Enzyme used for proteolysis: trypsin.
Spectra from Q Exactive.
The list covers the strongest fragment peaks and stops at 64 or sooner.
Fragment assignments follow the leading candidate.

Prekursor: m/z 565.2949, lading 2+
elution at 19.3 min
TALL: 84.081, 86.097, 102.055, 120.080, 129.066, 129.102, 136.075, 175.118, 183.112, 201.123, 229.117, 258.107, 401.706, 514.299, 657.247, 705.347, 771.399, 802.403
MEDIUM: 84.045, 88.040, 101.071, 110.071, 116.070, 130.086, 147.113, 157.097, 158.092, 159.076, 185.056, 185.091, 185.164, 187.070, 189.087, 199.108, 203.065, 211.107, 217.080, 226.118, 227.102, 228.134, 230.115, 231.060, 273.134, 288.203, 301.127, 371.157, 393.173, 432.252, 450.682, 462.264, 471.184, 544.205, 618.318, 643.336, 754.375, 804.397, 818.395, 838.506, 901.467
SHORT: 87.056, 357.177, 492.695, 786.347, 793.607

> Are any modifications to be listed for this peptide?
No, none to report.

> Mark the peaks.
175.118  y(1)
288.203  y(2)
432.252  y(4)
618.318  y(6)
705.347  y(7)
802.403  y(8)
401.706  y(8)++
901.467  y(9)
229.117  b(2)
158.092  y(1)-NH3
211.107  b(2)-H2O
102.055  a(1)
201.123  a(2)
157.097  int PS-CO
159.076  int GE-CO
185.091  int PS
187.070  int GE
189.087  int ES-CO
217.080  int ES
371.157  int PSGE
84.045  Imm-E-H2O
86.097  Imm-L/I

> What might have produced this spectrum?
EVVPSGESGLR [near certain, 99%]

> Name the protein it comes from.
Transmembrane protein 40 (TMEM40, A0A8C0TGR4), residues 91 to 101.

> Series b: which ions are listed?
b2.

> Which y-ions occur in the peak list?
y1, y2, y4, y6, y7, y8 and y9.